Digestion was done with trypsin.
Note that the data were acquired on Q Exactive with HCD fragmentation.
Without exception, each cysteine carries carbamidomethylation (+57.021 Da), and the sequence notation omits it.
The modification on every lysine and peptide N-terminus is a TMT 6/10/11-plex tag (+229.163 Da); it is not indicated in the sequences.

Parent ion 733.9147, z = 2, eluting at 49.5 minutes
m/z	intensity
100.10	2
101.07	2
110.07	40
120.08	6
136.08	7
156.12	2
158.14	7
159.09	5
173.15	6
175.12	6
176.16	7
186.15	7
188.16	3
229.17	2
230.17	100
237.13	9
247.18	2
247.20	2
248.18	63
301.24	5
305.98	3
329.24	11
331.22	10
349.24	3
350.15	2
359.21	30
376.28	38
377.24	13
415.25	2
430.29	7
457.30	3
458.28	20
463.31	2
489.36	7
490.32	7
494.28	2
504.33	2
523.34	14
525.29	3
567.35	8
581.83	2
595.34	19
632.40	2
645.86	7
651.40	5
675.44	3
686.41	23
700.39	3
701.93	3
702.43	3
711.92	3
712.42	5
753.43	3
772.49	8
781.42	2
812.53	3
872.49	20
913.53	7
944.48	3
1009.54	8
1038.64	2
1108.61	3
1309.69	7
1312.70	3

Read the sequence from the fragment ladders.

The neutral mass of the precursor (m/z 733.9147, 2+) is 1465.815 Da.

y ladder (C-terminus first), start = water + proton (19.018):
y1 376.28: +357.26 = K(+229.16)
y2 523.34: +147.06 = F
y3 686.41: +163.07 = Y
y4 872.49: +186.08 = W
y5 1009.54: +137.05 = H
y6 1108.61: +99.07 = V
Between the last y ion and the whole peptide (MH+): 358.21 = E with the terminal +229.16

b series read N-terminus first; origin at a proton (1.007):
b1 359.21: +358.20 = E with the terminal +229.16
b2 458.28: +99.07 = V
b3 595.34: +137.06 = H
b4 781.42: +186.08 = W
b5 944.48: +163.06 = Y
From the last b ion up to MH+ less water: 504.33 = a gap that could be F + K(+229.16)

Peptide matched to the spectrum: EVHWYFK, computed mass 1465.812 Da.

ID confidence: very high, 99%
Fragment ions: 110.07 is Imm-H, 120.08 is Imm-F, 136.08 is Imm-Y, 159.09 is Imm-W, 230.17 is intact tag, 237.13 is VH internal, 331.22 is a1, 350.15 is WY internal, 359.21 is b1, 376.28 is y1, 430.29 is a2, 458.28 is b2, 523.34 is y2, 567.35 is a3, 595.34 is b3, 686.41 is y3, 753.43 is a4, 781.42 is b4, 872.49 is y4, 944.48 is b5, 1009.54 is y5, 1108.61 is y6